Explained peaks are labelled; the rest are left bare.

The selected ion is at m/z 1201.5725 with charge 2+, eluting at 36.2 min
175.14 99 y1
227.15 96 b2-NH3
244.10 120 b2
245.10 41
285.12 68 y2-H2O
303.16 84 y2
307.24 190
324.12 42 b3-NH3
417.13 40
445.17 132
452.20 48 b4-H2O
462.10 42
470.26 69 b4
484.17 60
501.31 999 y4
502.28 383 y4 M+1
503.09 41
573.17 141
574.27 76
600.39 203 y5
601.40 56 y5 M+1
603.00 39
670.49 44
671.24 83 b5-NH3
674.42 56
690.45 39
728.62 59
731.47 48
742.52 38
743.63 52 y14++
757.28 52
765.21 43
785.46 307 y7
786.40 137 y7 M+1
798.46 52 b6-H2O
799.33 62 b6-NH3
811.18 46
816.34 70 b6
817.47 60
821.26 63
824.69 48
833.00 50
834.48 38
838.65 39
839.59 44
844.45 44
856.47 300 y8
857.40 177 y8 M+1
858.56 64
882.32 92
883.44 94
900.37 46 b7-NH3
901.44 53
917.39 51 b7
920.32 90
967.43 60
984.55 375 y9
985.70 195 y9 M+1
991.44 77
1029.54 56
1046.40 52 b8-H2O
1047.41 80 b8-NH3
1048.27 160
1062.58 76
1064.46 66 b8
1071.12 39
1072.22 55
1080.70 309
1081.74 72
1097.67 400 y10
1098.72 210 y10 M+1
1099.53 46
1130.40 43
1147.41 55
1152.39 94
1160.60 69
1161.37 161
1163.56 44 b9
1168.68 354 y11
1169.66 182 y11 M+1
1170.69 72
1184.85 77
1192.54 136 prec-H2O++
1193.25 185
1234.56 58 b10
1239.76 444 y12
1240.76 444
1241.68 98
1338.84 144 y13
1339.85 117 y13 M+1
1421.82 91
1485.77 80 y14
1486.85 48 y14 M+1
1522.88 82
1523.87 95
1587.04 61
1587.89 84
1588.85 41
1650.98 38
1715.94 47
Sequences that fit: {"QDPEW[+31.9898]QTM[+15.9949]VAALQAGQVPTQR": "90%"}
Elemental formula: C101H160N30O36S | Bonds covered: 15 of 20 | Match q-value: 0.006 | From protein: Endoglucanase F (celCCF, P37698) | Measured neutral mass: 2401.130 Da | Stretches of unproven order: Q1-D2, P3-E4, W5-Q6, G15-Q16, P18-T19

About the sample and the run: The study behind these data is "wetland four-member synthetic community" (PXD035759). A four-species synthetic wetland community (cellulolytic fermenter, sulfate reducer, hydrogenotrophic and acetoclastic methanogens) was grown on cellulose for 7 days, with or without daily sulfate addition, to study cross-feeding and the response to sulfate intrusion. Sample conditions: organism: Ruminiclostridium cellulolyticum + Desulfovibrio vulgaris + Methanospirillum hungatei + Methanosaeta concilii; strain: H10 + Hildenborough + JF-1 + GP6; material: cells (quad-culture cell pellet); medium: modified VM medium with 10 g/L cellulose. Digestion was done with trypsin. MS/MS on LTQ Orbitrap Elite, fragmentation by HCD. The fragment scans are low resolution (about ±0.5 m/z).